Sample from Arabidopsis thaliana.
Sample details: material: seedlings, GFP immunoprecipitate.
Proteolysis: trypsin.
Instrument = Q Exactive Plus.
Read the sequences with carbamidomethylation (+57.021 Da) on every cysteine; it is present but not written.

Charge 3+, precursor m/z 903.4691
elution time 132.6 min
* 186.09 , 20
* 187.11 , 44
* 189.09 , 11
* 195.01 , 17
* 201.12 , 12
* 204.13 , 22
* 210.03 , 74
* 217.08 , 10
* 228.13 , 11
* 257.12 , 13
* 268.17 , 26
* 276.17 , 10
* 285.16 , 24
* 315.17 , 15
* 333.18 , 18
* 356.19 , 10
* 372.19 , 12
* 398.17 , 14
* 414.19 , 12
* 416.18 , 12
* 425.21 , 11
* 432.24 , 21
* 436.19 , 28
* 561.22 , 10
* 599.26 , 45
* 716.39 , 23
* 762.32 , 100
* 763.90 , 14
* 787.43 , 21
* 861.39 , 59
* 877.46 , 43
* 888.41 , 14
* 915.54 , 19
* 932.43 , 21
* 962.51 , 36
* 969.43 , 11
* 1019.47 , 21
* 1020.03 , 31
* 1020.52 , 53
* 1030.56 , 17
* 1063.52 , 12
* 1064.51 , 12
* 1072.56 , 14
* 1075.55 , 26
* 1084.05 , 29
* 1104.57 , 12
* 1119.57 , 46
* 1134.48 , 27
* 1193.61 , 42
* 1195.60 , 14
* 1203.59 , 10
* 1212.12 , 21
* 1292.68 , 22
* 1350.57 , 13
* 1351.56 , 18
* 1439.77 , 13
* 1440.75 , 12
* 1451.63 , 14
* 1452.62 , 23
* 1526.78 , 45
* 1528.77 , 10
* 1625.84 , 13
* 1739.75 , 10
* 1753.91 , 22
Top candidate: VSVGQAQDGIGAVSFVYDKAGQVVEGK
Reliability: very strong
Could also be: nothing close
Modified residues: none | Monoisotopic mass: 2707.3817 Da | Bond coverage: 19 of 26 | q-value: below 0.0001 | Precursor neutral mass: 2707.385 Da | Order not fixed by the main ion series: V1-S2, G4-Q5, G9-I10, G11-A12, G21-V23, G26-K27
Fragment annotation:
internal-GQ	186.09
b2	187.11
y2	204.13
internal-QV	228.13
internal-GQA	257.12
b3-H2O	268.17
internal-VGQ	285.16
y3-H2O	315.17
y3	333.18
internal-VGQA	356.19
internal-SVGQ	372.19
internal-QDGI	414.19
y4	432.24
y7	716.39
y14++	763.90
y8	787.43
y17++	877.46
y9	915.54
y19++	962.51
y20++	1020.03
y20++ isotope	1020.52
y10	1030.56
y21-NH3++	1075.55
y21++	1084.05
y22++	1119.57
y11	1193.61
y24-NH3++	1203.59
y24++	1212.12
y12	1292.68
y13	1439.77
y14	1526.78
y15	1625.84
y17	1753.91